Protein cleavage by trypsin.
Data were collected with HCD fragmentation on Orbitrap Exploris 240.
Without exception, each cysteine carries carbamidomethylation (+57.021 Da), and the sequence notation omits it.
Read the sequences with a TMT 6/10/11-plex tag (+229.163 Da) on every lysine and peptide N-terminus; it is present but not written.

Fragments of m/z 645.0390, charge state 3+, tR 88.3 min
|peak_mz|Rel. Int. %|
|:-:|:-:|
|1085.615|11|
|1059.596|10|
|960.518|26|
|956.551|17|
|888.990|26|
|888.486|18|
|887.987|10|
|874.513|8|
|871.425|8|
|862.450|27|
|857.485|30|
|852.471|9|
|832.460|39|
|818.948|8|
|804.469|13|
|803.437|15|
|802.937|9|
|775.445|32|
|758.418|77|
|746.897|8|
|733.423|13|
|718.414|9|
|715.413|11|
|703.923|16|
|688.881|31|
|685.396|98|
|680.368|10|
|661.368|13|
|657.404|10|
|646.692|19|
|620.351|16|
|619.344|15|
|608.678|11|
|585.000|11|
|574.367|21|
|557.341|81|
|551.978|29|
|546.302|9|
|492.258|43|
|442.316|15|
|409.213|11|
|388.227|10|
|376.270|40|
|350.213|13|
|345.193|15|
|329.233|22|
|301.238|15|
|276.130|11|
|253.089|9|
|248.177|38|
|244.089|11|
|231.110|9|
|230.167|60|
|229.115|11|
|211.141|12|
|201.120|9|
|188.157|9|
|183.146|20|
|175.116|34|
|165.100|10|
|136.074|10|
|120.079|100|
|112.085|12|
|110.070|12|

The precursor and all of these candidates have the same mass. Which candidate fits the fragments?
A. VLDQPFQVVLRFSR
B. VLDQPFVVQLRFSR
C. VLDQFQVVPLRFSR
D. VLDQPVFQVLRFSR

Choice C, VLDQFQVVPLRFSR.

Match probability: 0.99
Assignments: y1 175.116; y3 409.213; y6 775.445; y6++ 388.227; y7 874.513; y11++ 688.881; y13++ 802.937; b1 329.233; b2 442.316; b3 557.341; b4 685.396; b5 832.460; b6 960.518; b7 1059.596; y5-NH3 661.368; y6-NH3 758.418; y7-NH3 857.485; y8-NH3 956.551; y11-NH3++ 680.368; a1 301.238; a4 657.404; a5 804.469; internal PL-CO 183.146; internal LD-CO 201.120; internal PL 211.141; internal LD 229.115; internal DQ 244.089; internal QF 276.130; imm(R-NH3) 112.085; imm(F) 120.079; whole tag 230.167; y13++ isotope 803.437